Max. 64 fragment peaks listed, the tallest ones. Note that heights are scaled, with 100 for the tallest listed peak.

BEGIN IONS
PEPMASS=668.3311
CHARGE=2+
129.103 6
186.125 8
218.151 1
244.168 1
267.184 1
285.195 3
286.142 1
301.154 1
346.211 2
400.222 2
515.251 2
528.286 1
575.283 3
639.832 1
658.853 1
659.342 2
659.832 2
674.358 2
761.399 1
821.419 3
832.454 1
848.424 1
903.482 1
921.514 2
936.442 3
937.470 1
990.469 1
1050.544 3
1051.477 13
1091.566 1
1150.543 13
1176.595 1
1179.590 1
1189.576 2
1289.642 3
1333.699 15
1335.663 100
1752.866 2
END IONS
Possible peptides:
1. GKVDDFVNN(deam)GAAK	high
2. GKVDDFVN(deam)NGAAK	very low
Same sequence; the site is what is uncertain.
Monoisotopic mass: 1334.6466 Da
Error: +0.8 ppm
Intensity explained: 82%
Cleavages seen: 10 of 12
Precursor neutral mass: 1334.648 Da
What each peak is (first sequence): {"129.10": "y1-H2O", "186.13": "b2", "218.15": "y2", "267.18": "b3-H2O", "285.20": "b3", "346.21": "y4", "400.22": "b4", "515.25": "b5", "575.28": "y6", "639.83": "y12++", "659.34": "parent-H2O++", "659.83": "parent-NH3++", "674.36": "y7", "761.40": "b7", "821.42": "y8", "936.44": "y9", "990.47": "b9", "1051.48": "y10", "1150.54": "y11", "1189.58": "b12", "1335.66": "parent"}

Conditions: Species sampled: Diplonema papillatum. Sample conditions: strain: ATCC 50162; material: cells; medium: ocean salt medium with 1% horse serum and 0.04% yeast extract; time: late exponential phase. The digest was prepared with trypsin. Spectra from LTQ Orbitrap Elite. These are deconvoluted peaks, so an ion of higher charge, the precursor included, can appear at its 1+ m/z.